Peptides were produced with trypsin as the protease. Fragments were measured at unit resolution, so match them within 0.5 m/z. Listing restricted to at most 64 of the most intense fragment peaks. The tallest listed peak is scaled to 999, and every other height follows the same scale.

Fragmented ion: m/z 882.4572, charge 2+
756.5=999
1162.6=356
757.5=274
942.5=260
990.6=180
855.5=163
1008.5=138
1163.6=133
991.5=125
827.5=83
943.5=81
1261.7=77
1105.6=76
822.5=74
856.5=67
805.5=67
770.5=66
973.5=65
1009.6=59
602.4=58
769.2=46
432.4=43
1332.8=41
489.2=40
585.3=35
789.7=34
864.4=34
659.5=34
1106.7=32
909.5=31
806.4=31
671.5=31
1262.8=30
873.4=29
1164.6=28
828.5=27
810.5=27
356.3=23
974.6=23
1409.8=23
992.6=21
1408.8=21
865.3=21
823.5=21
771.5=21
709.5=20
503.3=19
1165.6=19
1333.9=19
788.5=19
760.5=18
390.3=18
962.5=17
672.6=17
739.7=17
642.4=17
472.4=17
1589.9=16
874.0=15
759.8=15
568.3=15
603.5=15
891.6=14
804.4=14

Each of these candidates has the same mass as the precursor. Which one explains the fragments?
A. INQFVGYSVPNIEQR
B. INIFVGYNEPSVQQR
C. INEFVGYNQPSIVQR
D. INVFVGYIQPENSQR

INQFVGYSVPNIEQR, listed as A. Totals of matched b and y ions: 18 for A, 3 for B, 7 for C and 3 for D.

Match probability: 99%
Explained peaks:
432.4,y(3)
756.5,y(6)
855.5,y(7)
942.5,y(8)
1162.6,y(10)
1261.7,y(11)
1408.8,y(12)
769.2,y(13)++
356.3,b(3)
503.3,b(4)
602.4,b(5)
822.5,b(7)
909.5,b(8)
1008.5,b(9)
1332.8,b(12)
1589.9,b(14)
585.3,b(5)-NH3
804.4,b(7)-H2O
805.5,b(7)-NH3
990.6,b(9)-H2O
603.5,b(5) isotope
757.5,y(6) isotope
806.4,b(7)-NH3 isotope
823.5,b(7) isotope
856.5,y(7) isotope
943.5,y(8) isotope
1009.6,b(9) isotope
1163.6,y(10) isotope
1262.8,y(11) isotope
1333.9,b(12) isotope
1409.8,y(12) isotope